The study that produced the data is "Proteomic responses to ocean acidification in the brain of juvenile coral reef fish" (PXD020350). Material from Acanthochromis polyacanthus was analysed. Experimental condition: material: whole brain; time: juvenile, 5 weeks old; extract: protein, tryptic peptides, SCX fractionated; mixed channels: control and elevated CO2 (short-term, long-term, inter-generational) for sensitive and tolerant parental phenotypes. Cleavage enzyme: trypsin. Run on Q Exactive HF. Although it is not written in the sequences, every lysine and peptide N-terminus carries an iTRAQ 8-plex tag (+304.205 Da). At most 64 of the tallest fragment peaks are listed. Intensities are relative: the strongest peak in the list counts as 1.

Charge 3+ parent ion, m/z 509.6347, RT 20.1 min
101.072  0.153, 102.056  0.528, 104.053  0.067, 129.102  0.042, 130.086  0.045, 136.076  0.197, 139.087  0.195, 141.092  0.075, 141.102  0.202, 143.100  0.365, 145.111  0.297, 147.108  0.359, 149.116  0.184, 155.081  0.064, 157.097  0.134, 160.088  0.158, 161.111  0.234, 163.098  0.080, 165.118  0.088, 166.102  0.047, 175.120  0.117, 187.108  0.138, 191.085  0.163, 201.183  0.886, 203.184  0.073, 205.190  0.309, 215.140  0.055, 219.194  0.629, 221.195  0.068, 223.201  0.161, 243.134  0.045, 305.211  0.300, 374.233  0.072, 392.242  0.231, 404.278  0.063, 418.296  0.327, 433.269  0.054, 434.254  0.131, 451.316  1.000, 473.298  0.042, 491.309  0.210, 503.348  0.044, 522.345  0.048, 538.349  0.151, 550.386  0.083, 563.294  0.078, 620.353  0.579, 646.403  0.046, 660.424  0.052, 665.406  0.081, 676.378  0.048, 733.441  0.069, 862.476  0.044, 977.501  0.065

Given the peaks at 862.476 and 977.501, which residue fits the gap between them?
That is a gap of 115.025, so it matches aspartate (D) (residue mass 115.027).

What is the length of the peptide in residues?
It has 8 residues.

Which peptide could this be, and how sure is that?
SVELEDVK
Estimated probability: 0.99

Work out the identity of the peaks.
102.056  immonium E
305.211  whole tag
392.242  b1
451.316  y1
473.298  b2-H2O
491.309  b2
550.386  y2
620.353  b3
665.406  y3
733.441  b4
862.476  b5
977.501  b6